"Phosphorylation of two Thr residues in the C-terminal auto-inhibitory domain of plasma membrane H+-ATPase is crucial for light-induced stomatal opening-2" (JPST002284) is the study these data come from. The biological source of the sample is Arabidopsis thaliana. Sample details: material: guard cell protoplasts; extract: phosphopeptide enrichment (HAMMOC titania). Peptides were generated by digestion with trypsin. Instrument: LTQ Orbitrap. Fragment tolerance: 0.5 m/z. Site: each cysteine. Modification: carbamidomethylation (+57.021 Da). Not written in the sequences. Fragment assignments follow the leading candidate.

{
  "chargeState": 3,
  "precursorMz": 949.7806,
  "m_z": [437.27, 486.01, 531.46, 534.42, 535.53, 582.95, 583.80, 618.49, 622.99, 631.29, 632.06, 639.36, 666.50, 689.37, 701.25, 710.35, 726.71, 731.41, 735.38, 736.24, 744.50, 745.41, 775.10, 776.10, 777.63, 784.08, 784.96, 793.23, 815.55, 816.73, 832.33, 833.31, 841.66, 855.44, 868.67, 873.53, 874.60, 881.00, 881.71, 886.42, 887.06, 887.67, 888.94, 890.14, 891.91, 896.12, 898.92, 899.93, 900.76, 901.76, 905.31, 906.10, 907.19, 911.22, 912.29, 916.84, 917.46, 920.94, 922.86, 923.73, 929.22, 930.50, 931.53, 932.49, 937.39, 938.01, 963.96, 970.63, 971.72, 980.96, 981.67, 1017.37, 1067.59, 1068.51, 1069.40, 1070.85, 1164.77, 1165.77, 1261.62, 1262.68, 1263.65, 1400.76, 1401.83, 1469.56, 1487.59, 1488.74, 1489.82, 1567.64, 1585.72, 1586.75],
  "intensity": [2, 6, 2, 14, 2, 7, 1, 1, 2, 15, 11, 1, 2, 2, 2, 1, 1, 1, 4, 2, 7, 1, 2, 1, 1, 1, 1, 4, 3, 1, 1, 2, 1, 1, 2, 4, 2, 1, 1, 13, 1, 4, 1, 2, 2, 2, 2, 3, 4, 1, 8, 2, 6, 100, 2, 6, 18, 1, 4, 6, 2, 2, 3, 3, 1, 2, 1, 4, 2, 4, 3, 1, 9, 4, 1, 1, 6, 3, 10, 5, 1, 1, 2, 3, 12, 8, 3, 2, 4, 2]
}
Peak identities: y9 (873.53) | y10 +P (970.63) | y10++ (486.01) | y11 +P (1067.59) | y11++ (534.42) | y12 +P (1164.77) | y12++ (582.95) | y13 +P (1261.62) | y13++ (631.29) | y20++ (980.96) | b8 (815.55) | b9 +A (886.42) | b16 (1585.72) | b9-H2O (868.67) | b16-H3PO4 (1487.59) | b8 13C (816.73) | y9 13C (874.60) | y10 13C (971.72) | y11 13C (1068.51) | y12 13C (1165.77) | y13 13C (1262.68) | b16-H3PO4 13C (1488.74) | b16 13C (1586.75)
Potential peptides:
1. KRAEATSAAPSSSSSS[+79.9663]PPPPPSASGPTTR via the M+1 peak (confidence 0.45)
2. KRAEATSAAPSSSS[+79.9663]SSPPPPPSASGPTTR via the M+1 peak (confidence 0.20)
3. KRAEATSAAPSSSSS[+79.9663]SPPPPPSASGPTTR via the M+1 peak (confidence 0.15)
4. KRAEATSAAPSS[+79.9663]SSSSPPPPPSASGPTTR via the M+1 peak (confidence 0.10)
5. something else (confidence 0.10)
Measured neutral mass: 2846.320 Da (M+1 peak)